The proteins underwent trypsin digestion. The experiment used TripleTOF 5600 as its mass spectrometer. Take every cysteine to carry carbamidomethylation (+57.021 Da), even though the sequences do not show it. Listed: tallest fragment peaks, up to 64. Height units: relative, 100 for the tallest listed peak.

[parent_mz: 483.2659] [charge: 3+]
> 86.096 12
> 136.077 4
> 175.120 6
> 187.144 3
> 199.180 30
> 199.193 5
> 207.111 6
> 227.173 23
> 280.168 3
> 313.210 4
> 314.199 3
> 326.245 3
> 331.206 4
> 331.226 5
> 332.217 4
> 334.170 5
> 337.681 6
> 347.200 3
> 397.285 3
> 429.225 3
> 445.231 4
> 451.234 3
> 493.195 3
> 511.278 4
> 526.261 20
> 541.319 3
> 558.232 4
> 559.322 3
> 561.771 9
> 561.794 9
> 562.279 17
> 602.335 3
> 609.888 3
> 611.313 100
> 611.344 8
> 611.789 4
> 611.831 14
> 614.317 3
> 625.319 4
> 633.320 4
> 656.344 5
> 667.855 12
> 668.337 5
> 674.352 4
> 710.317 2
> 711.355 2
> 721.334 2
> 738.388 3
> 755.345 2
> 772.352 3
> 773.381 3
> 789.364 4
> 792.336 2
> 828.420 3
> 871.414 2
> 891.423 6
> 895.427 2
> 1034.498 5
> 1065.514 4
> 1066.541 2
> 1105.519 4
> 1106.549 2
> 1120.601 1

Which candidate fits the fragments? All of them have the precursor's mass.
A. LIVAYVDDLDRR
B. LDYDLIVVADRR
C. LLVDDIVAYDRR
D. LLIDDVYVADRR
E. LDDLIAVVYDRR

Best fit: A

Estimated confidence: firm, 99%
Fragment ions: 175.120 [y1], 331.226 [y2], 559.322 [y4], 280.168 [y4^2], 674.352 [y5], 337.681 [y5^2], 526.261 [y8^2], 561.771 [y9^2], 611.313 [y10^2], 667.855 [y11^2], 227.173 [b2], 326.245 [b3], 397.285 [b4], 313.210 [y2-H2O], 314.199 [y2-NH3], 429.225 [y3-NH3], 541.319 [y4-H2O], 656.344 [y5-H2O], 772.352 [y6-NH3], 871.414 [y7-NH3], 1034.498 [y8-NH3], 1105.519 [y9-NH3], 199.180 [a2], 493.195 [internal YVDD], 86.096 [immonium L/I], 136.077 [immonium Y]